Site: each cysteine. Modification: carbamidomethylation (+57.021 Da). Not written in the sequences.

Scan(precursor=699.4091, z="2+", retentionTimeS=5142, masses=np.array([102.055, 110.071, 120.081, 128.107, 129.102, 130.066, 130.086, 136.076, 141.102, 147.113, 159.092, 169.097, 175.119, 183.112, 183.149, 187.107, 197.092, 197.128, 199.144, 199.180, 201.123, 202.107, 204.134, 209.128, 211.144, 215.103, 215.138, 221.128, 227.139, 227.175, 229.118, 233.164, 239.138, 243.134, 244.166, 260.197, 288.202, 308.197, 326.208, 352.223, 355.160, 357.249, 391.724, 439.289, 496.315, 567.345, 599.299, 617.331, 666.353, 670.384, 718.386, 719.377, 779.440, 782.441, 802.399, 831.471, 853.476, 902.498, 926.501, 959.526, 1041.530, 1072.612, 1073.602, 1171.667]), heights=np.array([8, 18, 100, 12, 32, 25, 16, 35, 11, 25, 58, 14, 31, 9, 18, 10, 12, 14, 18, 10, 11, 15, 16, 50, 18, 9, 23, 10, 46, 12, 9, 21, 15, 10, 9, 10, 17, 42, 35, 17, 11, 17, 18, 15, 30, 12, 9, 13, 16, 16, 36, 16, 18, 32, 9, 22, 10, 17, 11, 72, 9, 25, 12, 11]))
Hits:
* (+26)-LSVLGAITSVQQR: probable
Modified residues: an acetaldehyde adduct on the N-terminus
Calculated mass: 1396.8038 Da
Bond coverage: 8 of 12
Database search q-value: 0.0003
Residues whose order the peaks leave open: L1-S2, S9-Q12
Peak identities: y1 +R = 175.119, y5 = 617.331, y6 +T = 718.386, y7 +I = 831.471, y8 +A = 902.498, y9 +G = 959.526, y10 +L = 1072.612, y11 +V = 1171.667, b2 +(+26)-LS = 227.139, b3 +V = 326.208, b4 +L = 439.289, b5 +G = 496.315, b6 +A = 567.345, b2-H2O = 209.128, b3-H2O = 308.197, a2 = 199.144

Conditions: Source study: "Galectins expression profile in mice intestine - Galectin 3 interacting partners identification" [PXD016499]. Source organism: Mus musculus. Protease used: trypsin. Fragment ions were generated by HCD.